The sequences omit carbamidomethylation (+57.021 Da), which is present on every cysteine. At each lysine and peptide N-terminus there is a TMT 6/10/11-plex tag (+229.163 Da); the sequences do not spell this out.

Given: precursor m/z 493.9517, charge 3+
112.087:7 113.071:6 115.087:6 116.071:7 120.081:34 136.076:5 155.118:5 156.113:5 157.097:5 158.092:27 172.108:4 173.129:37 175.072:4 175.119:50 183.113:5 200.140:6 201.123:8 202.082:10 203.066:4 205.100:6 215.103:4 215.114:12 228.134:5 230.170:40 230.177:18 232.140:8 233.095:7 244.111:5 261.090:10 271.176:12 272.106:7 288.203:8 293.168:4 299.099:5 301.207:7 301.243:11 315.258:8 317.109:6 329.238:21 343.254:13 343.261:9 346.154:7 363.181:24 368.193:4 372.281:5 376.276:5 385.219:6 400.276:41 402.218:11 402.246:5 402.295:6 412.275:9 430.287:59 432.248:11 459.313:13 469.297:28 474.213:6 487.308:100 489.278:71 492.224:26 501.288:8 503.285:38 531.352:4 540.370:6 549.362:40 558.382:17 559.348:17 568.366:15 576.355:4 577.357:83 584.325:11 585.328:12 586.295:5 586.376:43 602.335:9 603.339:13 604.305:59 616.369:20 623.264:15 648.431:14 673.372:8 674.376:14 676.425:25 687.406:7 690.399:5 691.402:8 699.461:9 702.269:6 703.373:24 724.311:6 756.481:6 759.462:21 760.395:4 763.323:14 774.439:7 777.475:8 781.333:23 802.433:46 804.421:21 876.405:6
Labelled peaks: 175.119 y1, 288.203 y2, 402.246 y3, 489.278 y4, 604.305 y5, 703.373 y6, 804.421 y7, 343.254 b1, 430.287 b2, 577.357 b3, 676.425 b4, 777.475 b5, 158.092 y1-NH3, 271.176 y2-NH3, 385.219 y3-NH3, 586.295 y5-H2O, 412.275 b2-H2O, 559.348 b3-H2O, 759.462 b5-H2O, 315.258 a1, 402.295 a2, 549.362 a3, 648.431 a4, 299.099 internal DSN-H2O, 317.109 internal DSN, 112.087 R-NH3 immonium, 120.081 F immonium, 230.170 cleaved tag
Best match: LSFVTVDSNLR (99%)
PTMs: only the fixed ones | Formula: C63[13C]4H111N16[15N]O20 | Calculated mass: 1478.8296 Da | Protein: Alpha-2-macroglobulin (A2M, Q7SIH1) | Species: Bos taurus | Residues the ladder does not order: none
Looks chimeric with: VASVLGTMEMGR (3+, m/z 493.93): 232.140 y2, 363.181 y3, 400.276 b2, 487.308 b3, 492.224 y4, 586.376 b4, 623.264 y5, 699.461 b5, 724.311 y6, 756.481 b6, 781.333 y7

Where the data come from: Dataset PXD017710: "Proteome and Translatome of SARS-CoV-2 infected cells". The sample is from Homo sapiens. Sample details: run type: fraction series; material: cells; fraction: 6. The peptides come from proteins digested with trypsin. Acquisition details: instrument Q Exactive HF, fragmentation HCD.